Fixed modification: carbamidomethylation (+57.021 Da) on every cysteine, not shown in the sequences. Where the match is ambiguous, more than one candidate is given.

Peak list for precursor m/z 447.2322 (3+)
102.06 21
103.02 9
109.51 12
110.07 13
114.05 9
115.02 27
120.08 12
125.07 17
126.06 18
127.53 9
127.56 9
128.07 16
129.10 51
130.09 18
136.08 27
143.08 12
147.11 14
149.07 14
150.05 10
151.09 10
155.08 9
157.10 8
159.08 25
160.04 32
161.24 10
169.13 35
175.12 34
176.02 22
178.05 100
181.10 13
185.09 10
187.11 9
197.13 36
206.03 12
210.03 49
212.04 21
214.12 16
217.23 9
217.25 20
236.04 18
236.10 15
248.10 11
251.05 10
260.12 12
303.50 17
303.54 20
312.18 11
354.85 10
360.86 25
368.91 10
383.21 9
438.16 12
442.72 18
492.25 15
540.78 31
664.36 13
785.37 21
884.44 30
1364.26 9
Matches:
1. TGTPVVSNNSAHR (prob. 0.99)
Mass error: +8.0 ppm
Matched intensity: 22%
Cleavages seen: 8 of 12
Source protein: Aspartate-semialdehyde dehydrogenase (DFP98_1311, A0A3D9ICY8)
Precursor neutral mass: 1338.675 Da
Order not shown by the fragments: T1-G2, S7-S10
Ion assignments:
  175.12 y(1)
  540.78 y(10)^2+
  884.44 y(8)
  159.08 b(2)
  360.86 y(10)^3+
  785.37 y(7)
  442.72 y(8)^2+
  492.25 y(9)^2+
  110.07 imm H
  260.12 b(3)
  312.18 y(2)
  383.21 y(3)

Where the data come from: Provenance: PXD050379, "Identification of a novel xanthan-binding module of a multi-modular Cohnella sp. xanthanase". Source species: Cohnella sp. Sample conditions: strain: 56 VKM B-36720; genome: JAZDQE000000000; material: culture supernatant (secretome); extract: in-gel tryptic digest. Protease used: trypsin. The mass spectrometer used was Q Exactive HF, with HCD as the fragmentation method.